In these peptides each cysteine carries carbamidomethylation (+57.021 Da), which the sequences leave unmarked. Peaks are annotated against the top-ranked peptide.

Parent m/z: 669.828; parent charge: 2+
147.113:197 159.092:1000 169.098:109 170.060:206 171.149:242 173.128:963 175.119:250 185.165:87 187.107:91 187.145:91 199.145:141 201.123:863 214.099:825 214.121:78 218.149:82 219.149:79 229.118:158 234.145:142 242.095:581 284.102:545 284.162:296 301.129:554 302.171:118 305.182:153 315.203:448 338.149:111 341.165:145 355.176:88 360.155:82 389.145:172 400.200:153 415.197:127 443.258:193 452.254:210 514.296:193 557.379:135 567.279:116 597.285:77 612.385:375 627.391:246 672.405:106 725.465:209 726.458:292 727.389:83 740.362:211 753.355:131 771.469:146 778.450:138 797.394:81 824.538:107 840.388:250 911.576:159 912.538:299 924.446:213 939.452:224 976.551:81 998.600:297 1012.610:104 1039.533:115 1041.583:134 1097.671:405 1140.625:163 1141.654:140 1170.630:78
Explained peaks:
147.113 → y1
234.145 → y2
305.182 → y3
452.254 → y4
567.279 → y5
753.355 → y6
840.388 → y7
939.452 → y8
301.129 → b2
400.200 → b3
284.102 → b2-17
389.145 → internal SWD
159.092 → imm W
First choice: WNVVSWDFASK (99%)
Molecular formula: C64H87N15O17 | Monoisotopic mass: 1337.6404 Da | Backbone bonds with an ion: 9 of 10 | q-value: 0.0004 | From protein: Superoxide dismutase (sodB, Q1LR01) | Residues: 179-189 | Observed mass: 1337.641 Da | Specificity: one end was not made by the enzyme | Residues the ladder does not order: W1-N2

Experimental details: Source species: Cupriavidus metallidurans CH34. Conditions of this sample: medium: Tris-buffered mineral salt medium with sodium gluconate. The digest was prepared with trypsin. Acquisition details: instrument Orbitrap Exploris 480, fragmentation HCD.